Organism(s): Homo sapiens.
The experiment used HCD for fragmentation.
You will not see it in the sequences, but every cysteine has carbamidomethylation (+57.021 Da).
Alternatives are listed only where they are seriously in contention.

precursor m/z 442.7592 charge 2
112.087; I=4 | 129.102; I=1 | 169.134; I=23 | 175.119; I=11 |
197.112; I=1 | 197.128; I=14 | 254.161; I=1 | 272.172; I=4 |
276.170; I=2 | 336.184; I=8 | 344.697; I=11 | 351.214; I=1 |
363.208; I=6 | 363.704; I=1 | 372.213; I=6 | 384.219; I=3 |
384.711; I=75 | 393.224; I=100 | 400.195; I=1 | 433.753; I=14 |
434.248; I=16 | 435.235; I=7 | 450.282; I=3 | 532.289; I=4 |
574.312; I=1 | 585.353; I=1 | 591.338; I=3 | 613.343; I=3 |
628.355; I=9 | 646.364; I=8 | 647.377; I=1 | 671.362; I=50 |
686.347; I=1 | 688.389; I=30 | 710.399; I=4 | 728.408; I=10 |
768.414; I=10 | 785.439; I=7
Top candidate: VPPRYPR, probability 99%
Modified residues: none
Monoisotopic mass: 883.5028 Da
Precursor error: +1.2 ppm
Intensity explained: 89%
Bonds covered: 6 of 6
Species: Homo sapiens
Measured neutral mass: 883.504 Da
Fragment ions: 112.087 imm(R-NH3), 169.134 a2, 175.119 y1, 197.128 b2, 254.161 y2-H2O, 272.172 y2, 276.170 b3-H2O, 336.184 y5-NH3++, 344.697 y5++, 351.214 internal PPR, 384.711 y6-NH3++, 393.224 y6++, 433.753 prec-H2O++, 434.248 prec-NH3++, 435.235 y3, 450.282 b4, 574.312 y4-NH3, 585.353 a5, 591.338 y4, 613.343 b5, 671.362 y5-NH3, 688.389 y5, 710.399 b6, 768.414 y6-NH3, 785.439 y6